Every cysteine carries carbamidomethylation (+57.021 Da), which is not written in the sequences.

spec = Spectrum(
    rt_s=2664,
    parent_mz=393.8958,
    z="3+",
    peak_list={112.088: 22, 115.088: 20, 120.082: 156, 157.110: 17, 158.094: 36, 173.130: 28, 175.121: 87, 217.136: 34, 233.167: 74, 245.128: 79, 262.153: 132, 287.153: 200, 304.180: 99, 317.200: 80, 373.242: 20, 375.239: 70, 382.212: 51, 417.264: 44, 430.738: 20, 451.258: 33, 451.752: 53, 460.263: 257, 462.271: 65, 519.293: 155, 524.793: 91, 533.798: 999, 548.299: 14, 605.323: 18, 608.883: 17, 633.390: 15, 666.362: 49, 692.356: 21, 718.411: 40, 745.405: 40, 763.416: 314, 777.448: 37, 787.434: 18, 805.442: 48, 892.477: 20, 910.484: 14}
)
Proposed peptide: LFRPFGSISR [99%]
Modifications: none
Elemental formula: C55H86N16O13
Protein's organism: Homo sapiens
Interpreted peaks:
112.088  Imm-R-17
120.082  Imm-F
157.110  y1-18
158.094  y1-17
175.121  y1
233.167  a2
245.128  y2-17
262.153  y2
304.180  internal FR
375.239  y3
382.212  y7(2+)
417.264  b3
451.258  b8-17(2+)
451.752  y8-17(2+)
460.263  y8(2+)
462.271  y4
519.293  y5
524.793  y9-18(2+)
533.798  y9(2+)
548.299  internal FRPF
666.362  y6
718.411  b6
745.405  y7-18
763.416  y7
777.448  a7
787.434  b7-18
805.442  b7

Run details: The sample under study is from Homo sapiens. Peptides were fragmented with HCD.